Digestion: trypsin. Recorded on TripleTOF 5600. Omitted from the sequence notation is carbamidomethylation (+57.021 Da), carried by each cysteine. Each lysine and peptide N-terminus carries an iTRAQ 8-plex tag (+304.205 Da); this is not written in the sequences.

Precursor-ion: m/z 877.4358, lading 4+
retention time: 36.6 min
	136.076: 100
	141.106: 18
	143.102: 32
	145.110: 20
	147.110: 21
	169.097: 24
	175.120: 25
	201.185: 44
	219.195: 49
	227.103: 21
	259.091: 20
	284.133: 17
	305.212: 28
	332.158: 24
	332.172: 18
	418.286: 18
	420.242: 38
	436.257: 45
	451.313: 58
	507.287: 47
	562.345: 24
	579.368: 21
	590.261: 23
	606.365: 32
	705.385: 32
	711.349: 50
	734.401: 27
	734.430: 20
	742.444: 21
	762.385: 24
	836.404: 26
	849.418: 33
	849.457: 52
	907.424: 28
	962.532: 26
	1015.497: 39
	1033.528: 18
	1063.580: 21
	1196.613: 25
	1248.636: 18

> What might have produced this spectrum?
MAVQDPSYPAYVDSSVIMGQTGYYQK
Confidence: near certain, 99%
Next best: none

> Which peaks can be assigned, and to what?
136.076 Imm-Y | 169.097 internal PA | 305.212 intact tag | 436.257 b(1) | 451.313 y(1) | 507.287 b(2) | 562.345 y(2)-NH3 | 579.368 y(2) | 606.365 b(3) | 734.430 b(4) | 742.444 y(3) | 849.457 b(5) | 962.532 y(5) | 1033.528 b(7) | 1063.580 y(6) | 1196.613 b(8) | 1248.636 y(8)

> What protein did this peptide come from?
Aminotransferase class I/classII large domain-containing protein (Ahy_A02g005786, A0A445E7W0), residues 369 to 394; the same sequence is also encoded elsewhere (other genes: 1).

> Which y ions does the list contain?
y1, y2, y3, y5, y6 and y8.

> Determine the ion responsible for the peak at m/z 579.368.
m/z 579.368 is identified as y(2), representing the last 2 residues (QK), charge 1+.

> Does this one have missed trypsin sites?
No, none.